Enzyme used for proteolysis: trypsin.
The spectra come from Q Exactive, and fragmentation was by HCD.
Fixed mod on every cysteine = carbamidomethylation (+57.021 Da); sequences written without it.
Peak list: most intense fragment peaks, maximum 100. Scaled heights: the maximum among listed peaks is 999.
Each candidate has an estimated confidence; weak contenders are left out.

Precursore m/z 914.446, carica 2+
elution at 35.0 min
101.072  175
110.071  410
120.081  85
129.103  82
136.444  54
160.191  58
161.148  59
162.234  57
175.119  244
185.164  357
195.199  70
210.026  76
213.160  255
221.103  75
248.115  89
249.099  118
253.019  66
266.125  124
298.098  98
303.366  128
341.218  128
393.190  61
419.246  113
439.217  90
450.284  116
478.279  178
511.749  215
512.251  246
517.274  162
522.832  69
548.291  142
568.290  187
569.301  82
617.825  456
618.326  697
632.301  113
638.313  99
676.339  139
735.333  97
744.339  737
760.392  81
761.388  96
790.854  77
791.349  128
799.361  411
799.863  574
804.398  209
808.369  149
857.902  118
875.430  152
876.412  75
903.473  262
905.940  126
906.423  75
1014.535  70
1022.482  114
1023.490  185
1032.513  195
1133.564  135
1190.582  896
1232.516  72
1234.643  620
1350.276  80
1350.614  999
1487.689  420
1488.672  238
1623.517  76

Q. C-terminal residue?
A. Arginine (R).

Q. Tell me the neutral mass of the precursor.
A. The m/z less the proton mass (1.00728), all multiplied by 2, is 1826.877 Da.

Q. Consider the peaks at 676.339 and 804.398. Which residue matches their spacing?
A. It works out to 128.059, which fits glutamine (Q) (residue mass 128.059).

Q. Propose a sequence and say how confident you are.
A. IVQHCGTEVQQEMLR, 0.99

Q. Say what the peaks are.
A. 101.072 is Imm-Q; 110.071 is Imm-H; 175.119 is y1; 185.164 is a2; 213.160 is b2; 266.125 is int. QH; 298.098 is int. HC; 341.218 is b3; 419.246 is y3; 450.284 is a4; 478.279 is b4; 548.291 is y4; 632.301 is b11-NH3++; 638.313 is b5; 676.339 is y5; 735.333 is y12-H2O++; 744.339 is y12++; 799.361 is y13-H2O++; 799.863 is y13-NH3++; 804.398 is y6; 808.369 is y13++; 857.902 is y14++; 903.473 is y7; 905.940 is prec-NH3++; 1032.513 is y8; 1133.564 is y9; 1190.582 is y10; 1350.614 is y11; 1487.689 is y12

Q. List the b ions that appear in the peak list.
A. b2, b3, b4 and b5.

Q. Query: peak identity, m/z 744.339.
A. m/z 744.339, ion y12++, the last 12 residues (HCGTEVQQEMLR), charge 2+.

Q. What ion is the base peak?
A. m/z 1350.614 is labelled y11, which refers to the last 11 residues (CGTEVQQEMLR), charge 1+.